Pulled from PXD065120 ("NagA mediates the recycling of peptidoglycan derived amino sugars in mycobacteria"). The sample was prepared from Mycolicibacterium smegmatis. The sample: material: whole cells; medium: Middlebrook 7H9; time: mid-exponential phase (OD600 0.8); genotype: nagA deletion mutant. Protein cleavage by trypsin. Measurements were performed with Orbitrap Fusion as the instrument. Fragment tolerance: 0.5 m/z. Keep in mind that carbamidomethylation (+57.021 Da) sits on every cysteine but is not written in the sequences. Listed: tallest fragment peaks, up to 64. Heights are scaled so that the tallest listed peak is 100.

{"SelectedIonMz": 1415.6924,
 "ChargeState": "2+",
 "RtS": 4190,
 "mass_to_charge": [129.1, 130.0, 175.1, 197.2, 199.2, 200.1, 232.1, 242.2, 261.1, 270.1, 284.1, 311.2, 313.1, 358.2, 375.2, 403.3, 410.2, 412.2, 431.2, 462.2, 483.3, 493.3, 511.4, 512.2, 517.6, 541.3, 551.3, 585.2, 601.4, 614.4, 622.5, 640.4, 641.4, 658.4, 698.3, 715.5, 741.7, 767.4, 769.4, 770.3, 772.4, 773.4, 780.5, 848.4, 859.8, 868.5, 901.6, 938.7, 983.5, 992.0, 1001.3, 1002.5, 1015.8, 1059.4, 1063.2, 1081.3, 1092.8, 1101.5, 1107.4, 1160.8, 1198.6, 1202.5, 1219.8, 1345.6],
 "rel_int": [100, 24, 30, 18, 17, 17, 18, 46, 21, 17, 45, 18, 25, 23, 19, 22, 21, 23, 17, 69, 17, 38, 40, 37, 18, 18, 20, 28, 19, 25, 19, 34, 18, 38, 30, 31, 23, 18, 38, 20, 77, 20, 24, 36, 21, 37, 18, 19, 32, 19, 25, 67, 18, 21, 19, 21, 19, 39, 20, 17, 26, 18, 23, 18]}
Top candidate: VALKVEEVDGDDVVCTVTEGGPVSNNK 99%
Modified residues: only the fixed ones | Elemental formula: C118H196N32O46S | Theoretical neutral mass: 2829.3702 Da | Share of listed intensity explained: 53% | Bond coverage: 17 of 26 | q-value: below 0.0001 | Source protein: Pyruvate kinase (pyk, I7GAS3) | Residues: 129-155 | Species: Mycolicibacterium smegmatis | Neutral mass: 2829.370 Da
Assigned peaks:
y(1)-H2O+ 129.1
y(2)+ 261.1
b(3)+ 284.1
y(3)-NH3+ 358.2
y(3)+ 375.2
b(4)+ 412.2
y(4)+ 462.2
a(5)+ 483.3
b(5)-H2O+ 493.3
b(5)+ 511.4
b(6)-H2O+ 622.5
b(6)+ 640.4
b(6)+ isotope 641.4
y(6)+ 658.4
y(7)-NH3+ 698.3
y(7)+ 715.5
b(7)+ 769.4
b(7)+ isotope 770.3
y(8)+ 772.4
y(8)+ isotope 773.4
b(8)+ 868.5
y(9)+ 901.6
b(9)+ 983.5
y(10)+ 1002.5
y(11)+ 1101.5
y(12)+ 1202.5
y(13)-NH3+ 1345.6